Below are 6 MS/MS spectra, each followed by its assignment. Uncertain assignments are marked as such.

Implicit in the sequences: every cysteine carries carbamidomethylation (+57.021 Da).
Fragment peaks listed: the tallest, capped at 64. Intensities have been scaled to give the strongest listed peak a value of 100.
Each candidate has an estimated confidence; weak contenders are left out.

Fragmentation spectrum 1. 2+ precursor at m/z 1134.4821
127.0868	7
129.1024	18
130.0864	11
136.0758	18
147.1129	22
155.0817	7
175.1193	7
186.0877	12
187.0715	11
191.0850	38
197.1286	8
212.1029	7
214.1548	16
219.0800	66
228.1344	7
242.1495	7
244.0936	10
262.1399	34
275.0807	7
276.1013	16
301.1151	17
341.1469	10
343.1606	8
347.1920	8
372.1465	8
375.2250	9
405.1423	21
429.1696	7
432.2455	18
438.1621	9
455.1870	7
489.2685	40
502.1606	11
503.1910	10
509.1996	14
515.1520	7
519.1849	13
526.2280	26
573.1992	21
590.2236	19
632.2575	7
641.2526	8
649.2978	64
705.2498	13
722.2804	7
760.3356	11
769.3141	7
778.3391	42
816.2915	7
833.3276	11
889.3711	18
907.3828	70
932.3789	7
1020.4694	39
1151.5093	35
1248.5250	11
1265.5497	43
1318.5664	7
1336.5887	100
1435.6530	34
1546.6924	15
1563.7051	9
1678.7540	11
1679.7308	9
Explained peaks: y1 +K at 147.11; y2 +D at 262.14; y3 +I at 375.23; y4 +G at 432.25; y5 +G at 489.27; y6 +C at 649.30; y7 +E at 778.34; y8 +E at 907.38; y9 +I at 1020.47; y10 +M at 1151.51; y11 +N at 1265.55; y12 +A at 1336.59; y13 +V at 1435.65; y14 +Q at 1563.71; y15 +D at 1678.75; b2 +M(ox)A at 219.08; b3 +G at 276.10; b4 +E at 405.14; b5 +N at 519.18; b6 +A at 590.22; b7 +D at 705.25; b9 +QV at 932.38; y1-H2O at 129.10; y1-NH3 at 130.09; y7-H2O at 760.34; y8-H2O at 889.37; y11-NH3 at 1248.53; y12-H2O at 1318.57; y14-NH3 at 1546.69; b2-CH4SO at 155.08; b3-CH4SO at 212.10; b4-CH4SO at 341.15; b5-CH4SO at 455.19; b5-NH3 at 502.16; b6-CH4SO at 526.23; b6-NH3 at 573.20; b7-CH4SO at 641.25; b8-CH4SO at 769.31; a2 at 191.09; internal-NA at 186.09; internal-GE at 187.07; internal-QV at 228.13; internal-EN at 244.09; internal-CGG at 275.08; internal-GEN at 301.12; internal-DQV at 343.16; internal-NADQ at 429.17
Putative IDs:
#1 M(ox)AGENADQVANMIEECGGIDK | very high, 99%
Precursor mass error: -0.3 ppm

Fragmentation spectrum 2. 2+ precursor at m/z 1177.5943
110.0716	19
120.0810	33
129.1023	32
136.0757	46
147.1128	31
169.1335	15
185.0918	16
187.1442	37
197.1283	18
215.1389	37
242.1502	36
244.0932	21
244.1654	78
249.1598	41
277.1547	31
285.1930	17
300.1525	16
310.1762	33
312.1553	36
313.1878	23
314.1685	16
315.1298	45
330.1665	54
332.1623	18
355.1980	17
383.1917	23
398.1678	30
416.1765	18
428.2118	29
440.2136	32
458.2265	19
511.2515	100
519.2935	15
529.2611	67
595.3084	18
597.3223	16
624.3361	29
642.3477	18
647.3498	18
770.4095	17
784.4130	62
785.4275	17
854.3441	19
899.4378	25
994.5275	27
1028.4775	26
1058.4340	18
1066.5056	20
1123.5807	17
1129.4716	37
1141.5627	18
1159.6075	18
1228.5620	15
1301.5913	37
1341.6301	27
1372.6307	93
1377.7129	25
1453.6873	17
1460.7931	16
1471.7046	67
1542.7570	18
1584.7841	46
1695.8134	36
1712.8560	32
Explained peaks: y1 +K at 147.11; y2 +P at 244.17; y4 +FQ at 519.29; y5 +Q at 647.35; y6 +H at 784.41; y7 +D at 899.44; y8 +E at 1028.48; y9 +I at 1141.56; y10 +C at 1301.59; y11 +A at 1372.63; y12 +V at 1471.70; y13 +L at 1584.78; y14 +Q at 1712.86; b2 +TL at 215.14; b3 +D at 330.17; b5 +AG at 458.23; b6 +A at 529.26; b7 +I at 642.35; b8 +Q at 770.41; y1-H2O at 129.10; y3-NH3 at 355.20; y12-H2O at 1453.69; y14-NH3 at 1695.81; b2-H2O at 197.13; b3-H2O at 312.16; b4-H2O at 383.19; b5-H2O at 440.21; b6-H2O at 511.25; b7-H2O at 624.34; a2 at 187.14; internal-IQ at 242.15; internal-DAG at 244.09; internal-AIQ at 313.19; internal-DAGA at 315.13; H immonium at 110.07; F immonium at 120.08
Putative IDs:
#1 TLDAGAIQLVACIEDHQFQPK | very high, 99%
Precursor mass error: +0.2 ppm
Taxon: Spodoptera frugiperda

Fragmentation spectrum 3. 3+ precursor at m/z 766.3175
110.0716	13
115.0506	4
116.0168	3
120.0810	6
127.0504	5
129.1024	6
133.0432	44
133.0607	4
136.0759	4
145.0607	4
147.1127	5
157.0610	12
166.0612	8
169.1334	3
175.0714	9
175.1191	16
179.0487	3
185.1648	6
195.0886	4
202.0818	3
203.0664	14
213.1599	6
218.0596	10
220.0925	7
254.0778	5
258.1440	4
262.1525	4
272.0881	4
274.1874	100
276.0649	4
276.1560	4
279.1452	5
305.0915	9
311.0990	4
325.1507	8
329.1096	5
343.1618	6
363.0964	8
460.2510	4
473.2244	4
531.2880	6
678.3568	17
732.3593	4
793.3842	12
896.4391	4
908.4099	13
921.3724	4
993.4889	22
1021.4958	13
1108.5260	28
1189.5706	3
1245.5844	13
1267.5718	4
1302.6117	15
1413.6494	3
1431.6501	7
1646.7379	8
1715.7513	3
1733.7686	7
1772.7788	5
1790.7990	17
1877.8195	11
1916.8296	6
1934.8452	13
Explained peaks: y1 +R at 175.12; y2 +V at 274.19; y4 +AD at 460.25; y5 +A at 531.29; y6 +F at 678.36; y7 +D at 793.38; y8 +D at 908.41; y9 +L at 1021.50; y10 +S at 1108.53; y11 +H at 1245.58; y12 +G at 1302.61; y13 +E at 1431.65; y16 +GSA at 1646.74; y17 +S at 1733.77; y18 +G at 1790.80; y19 +S at 1877.82; y20 +G at 1934.85; b2 +SD at 203.07; b3 +C at 363.10; y13-H2O at 1413.65; y17-H2O at 1715.75; y18-H2O at 1772.78; y20-H2O at 1916.83; a2 at 175.07; internal-GS-H2O at 127.05; internal-GS at 145.06; internal-GH at 195.09; internal-GSG at 202.08; internal-CG at 218.06; internal-DC at 276.06; internal-CGS at 305.09; H immonium at 110.07; F immonium at 120.08; C(cam) immonium at 133.04
Putative IDs:
#1 SDCGSGSGSAEGHSLDDFAADVR | very high, 99%
Precursor mass error: +0.4 ppm

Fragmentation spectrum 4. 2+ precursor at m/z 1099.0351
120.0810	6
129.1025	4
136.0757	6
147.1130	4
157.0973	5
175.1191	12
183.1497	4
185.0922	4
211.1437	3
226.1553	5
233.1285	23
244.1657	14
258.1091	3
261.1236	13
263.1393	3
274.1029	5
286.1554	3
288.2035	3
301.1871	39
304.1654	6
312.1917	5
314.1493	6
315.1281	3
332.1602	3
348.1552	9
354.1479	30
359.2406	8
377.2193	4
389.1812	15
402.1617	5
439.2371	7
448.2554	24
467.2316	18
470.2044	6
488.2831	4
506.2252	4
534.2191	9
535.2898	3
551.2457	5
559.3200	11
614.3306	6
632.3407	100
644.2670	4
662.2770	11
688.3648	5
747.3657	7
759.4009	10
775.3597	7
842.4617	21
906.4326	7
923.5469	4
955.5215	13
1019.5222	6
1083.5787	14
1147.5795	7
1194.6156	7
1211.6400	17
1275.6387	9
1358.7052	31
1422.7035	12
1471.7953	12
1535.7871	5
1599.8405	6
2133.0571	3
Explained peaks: none made
Putative IDs: no reliable match

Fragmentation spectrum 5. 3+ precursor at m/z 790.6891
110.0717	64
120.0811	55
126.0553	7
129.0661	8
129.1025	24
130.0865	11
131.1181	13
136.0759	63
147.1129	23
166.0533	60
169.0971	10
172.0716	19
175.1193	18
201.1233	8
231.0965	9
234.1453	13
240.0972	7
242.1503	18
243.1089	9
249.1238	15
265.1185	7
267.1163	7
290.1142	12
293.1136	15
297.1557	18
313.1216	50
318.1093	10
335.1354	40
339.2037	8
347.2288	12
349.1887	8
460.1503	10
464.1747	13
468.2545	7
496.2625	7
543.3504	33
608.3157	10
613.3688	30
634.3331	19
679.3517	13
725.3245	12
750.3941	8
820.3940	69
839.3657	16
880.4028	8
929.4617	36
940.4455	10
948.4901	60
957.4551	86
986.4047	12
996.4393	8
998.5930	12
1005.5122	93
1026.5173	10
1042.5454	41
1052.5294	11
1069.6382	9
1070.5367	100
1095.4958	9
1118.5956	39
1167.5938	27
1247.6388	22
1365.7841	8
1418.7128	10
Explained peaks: none made
Putative IDs: no reliable match

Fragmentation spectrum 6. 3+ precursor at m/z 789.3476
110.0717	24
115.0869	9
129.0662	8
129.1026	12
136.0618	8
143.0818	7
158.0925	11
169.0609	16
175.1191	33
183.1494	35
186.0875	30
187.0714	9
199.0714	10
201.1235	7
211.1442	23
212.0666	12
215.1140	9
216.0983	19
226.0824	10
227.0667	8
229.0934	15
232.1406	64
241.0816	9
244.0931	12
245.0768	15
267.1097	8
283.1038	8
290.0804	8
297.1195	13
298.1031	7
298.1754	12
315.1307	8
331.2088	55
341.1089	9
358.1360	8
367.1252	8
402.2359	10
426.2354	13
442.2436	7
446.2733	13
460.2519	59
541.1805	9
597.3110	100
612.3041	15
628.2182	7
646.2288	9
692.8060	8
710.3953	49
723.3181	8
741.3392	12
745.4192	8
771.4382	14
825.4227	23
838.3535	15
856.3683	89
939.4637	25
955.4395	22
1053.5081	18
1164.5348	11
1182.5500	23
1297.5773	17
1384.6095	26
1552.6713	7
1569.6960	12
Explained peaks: none made
Putative IDs: unidentified

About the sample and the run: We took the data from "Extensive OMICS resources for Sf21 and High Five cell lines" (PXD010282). The study covers Spodoptera frugiperda and Trichoplusia ni. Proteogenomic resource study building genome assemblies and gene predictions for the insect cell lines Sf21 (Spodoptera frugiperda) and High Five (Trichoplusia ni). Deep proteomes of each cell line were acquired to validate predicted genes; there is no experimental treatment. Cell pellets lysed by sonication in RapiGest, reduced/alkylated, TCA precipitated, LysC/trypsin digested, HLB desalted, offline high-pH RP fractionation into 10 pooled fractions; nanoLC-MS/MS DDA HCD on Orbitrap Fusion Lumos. Proteins were proteolysed with trypsin. These are deconvoluted peaks, so an ion of higher charge, the precursor included, can appear at its 1+ m/z.